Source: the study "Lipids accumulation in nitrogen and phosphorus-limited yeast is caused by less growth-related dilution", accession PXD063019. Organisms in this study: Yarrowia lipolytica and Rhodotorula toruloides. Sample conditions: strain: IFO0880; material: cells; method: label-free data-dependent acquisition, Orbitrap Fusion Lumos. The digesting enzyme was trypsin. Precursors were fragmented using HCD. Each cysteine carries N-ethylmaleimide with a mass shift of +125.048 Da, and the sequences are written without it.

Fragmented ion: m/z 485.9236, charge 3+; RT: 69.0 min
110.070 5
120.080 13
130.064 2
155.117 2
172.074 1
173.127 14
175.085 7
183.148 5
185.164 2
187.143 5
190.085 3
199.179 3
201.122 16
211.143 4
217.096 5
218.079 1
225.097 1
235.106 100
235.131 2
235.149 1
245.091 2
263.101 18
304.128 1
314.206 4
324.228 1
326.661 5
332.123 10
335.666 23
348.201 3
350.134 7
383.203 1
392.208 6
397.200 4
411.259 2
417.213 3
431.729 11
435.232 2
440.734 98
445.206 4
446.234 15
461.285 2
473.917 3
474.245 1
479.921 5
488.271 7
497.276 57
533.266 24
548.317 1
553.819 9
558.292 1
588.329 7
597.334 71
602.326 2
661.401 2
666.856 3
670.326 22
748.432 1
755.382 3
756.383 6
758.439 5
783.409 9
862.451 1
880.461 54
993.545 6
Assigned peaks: 110.070 immonium H, 120.080 immonium F, 173.127 internal SI-CO, 183.148 internal LP-CO, 201.122 internal SI, 211.143 internal LP, 225.097 internal HS, 235.106 a2, 245.091 b2-H2O, 263.101 b2, 314.206 internal SIL, 324.228 internal ILP, 326.661 y6-H2O 2+, 332.123 b3-H2O, 335.666 y6 2+, 348.201 internal PLH, 350.134 b3, 383.203 y7-H2O 2+, 392.208 y7 2+, 411.259 internal SILP, 431.729 y8-H2O 2+, 435.232 internal PLHS, 440.734 y8 2+, 445.206 b4-H2O, 446.234 y4, 461.285 internal LPLH, 479.921 prec-H2O 3+, 488.271 y9-H2O 2+, 497.276 y9 2+, 533.266 y5, 553.819 y10 2+, 558.292 b5-H2O, 588.329 y11-H2O 2+, 597.334 y11 2+, 670.326 y6, 783.409 y7, 862.451 y8-H2O, 880.461 y8, 993.545 y9
Candidates: {"DFSILPLHSPSSR": "very high, 99%"}
Mods: none
Theoretical neutral mass: 1454.7518 Da
Explained intensity: 90%
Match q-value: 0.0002
Precursor neutral mass: 1454.749 Da